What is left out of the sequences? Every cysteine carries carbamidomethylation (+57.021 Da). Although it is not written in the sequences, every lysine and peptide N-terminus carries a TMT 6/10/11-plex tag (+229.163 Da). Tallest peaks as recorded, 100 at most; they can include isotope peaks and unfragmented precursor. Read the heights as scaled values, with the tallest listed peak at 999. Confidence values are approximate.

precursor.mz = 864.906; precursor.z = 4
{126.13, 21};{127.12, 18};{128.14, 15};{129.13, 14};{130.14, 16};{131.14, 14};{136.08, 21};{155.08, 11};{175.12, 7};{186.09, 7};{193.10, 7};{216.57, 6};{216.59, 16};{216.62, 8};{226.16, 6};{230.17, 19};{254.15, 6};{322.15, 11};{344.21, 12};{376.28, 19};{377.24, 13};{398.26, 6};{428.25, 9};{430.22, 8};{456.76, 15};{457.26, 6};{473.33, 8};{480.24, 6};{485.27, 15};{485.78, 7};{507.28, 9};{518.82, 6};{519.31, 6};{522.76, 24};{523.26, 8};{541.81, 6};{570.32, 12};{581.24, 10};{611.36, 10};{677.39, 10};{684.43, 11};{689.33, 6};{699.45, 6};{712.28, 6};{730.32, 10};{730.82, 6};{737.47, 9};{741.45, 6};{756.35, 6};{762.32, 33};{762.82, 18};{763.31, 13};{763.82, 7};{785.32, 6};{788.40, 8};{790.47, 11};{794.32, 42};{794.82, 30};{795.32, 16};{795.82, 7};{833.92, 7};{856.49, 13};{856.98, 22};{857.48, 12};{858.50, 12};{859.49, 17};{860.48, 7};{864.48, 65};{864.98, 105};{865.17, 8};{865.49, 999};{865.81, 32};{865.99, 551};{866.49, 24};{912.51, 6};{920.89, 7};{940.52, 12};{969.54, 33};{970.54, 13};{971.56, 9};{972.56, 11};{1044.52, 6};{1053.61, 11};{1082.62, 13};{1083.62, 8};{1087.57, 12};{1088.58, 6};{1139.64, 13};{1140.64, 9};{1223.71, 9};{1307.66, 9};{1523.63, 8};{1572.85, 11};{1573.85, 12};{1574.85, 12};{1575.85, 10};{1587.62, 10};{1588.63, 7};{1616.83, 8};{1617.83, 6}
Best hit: FPPLGGGGGIGYEANPGVPPATMSGSM[Oxidation]MGSDM[Oxidation]R
Estimated probability: 80%
Close rivals: FPPLGGGGGIGYEANPGVPPATM[Oxidation]SGSMMGSDM[Oxidation]R - 10%
These differ only in where the modification sits.
Species: Rattus norvegicus
Fragment ions (top candidate): tag reporter 126.13 | tag reporter 127.12 | tag reporter 128.14 | tag reporter 129.13 | tag reporter 130.14 | tag reporter 131.14 | Imm-Y 136.08 | y(1) 175.12 | whole tag 230.17 | PGV internal 254.15 | y(2) 322.15 | b(1) 377.24 | y(5) 581.24 | b(4) 684.43 | y(6) 712.28 | b(5) 741.45 | y(15)-CH4SO++ 762.32 | y(15)-CH4SO++ 13C 762.82 | y(15)-CH4SO++ 13C2 763.31 | y(15)-H2O++ 785.32 | y(15)++ 794.32 | y(15)++ 13C 794.82 | y(7)-CH4SO 795.32 | b(8) 912.51 | y(18)++ 920.89 | b(9) 969.54 | b(9) 13C 970.54 | b(9) 13C2 971.56 | b(10) 1082.62 | b(10) 13C 1083.62 | b(11) 1139.64 | b(11) 13C 1140.64 | y(15)-CH4SO 1523.63 | y(15) 1587.62 | y(15) 13C 1588.63 | b(15) 1616.83 | b(15) 13C 1617.83

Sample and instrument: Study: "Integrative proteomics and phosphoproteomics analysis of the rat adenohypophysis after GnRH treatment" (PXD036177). The sample analysed here came from Rattus norvegicus. Sample details: material: adenohypophysis; multiplexed conditions: negative control and GnRH (gonadorelin) treated. Enzyme used for proteolysis: trypsin. How were the spectra acquired? On Q Exactive HF, using HCD.